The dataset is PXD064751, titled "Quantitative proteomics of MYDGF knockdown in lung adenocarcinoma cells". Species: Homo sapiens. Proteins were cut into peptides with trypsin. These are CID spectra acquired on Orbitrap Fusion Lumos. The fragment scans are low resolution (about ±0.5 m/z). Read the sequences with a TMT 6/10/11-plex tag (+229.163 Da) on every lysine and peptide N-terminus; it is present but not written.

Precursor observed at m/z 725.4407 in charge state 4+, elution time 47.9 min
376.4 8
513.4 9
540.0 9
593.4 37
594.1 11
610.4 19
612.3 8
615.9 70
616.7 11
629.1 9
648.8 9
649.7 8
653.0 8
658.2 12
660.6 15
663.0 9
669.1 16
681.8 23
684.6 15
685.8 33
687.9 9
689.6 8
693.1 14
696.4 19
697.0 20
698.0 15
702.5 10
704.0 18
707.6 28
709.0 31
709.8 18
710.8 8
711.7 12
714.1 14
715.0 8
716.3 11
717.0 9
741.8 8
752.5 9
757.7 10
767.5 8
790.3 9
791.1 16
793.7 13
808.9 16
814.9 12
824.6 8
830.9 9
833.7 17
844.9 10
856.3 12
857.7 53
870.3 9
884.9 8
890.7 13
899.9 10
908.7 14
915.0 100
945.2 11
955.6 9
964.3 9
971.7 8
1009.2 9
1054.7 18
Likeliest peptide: VVKTALDAFGRIDVVVNNAGILR
How sure: 0.99
Elemental formula: C125[13C]8H226N34[15N]2O35; Calculated monoisotopic mass: 2897.7220 Da; Mass error: +4.0 ppm; Explained intensity: 32%; Bonds covered: 8 of 22; Protein match: Peroxisomal multifunctional enzyme type 2 (HSD17B4, P51659); Location: 82-104; Taxon: Homo sapiens; Order not shown by the fragments: V1-V2, K3-A5, G10-D13, V15-R23
Ions assigned:
y9 955.6
y10 1054.7
y17++ 915.0
y18++ 971.7
y21+++ 824.6
b7++ 593.4
b8++ 629.1
b9++ 702.5
b13+++ 615.9
b3-H2O 767.5
y16++ or y22+++ 857.7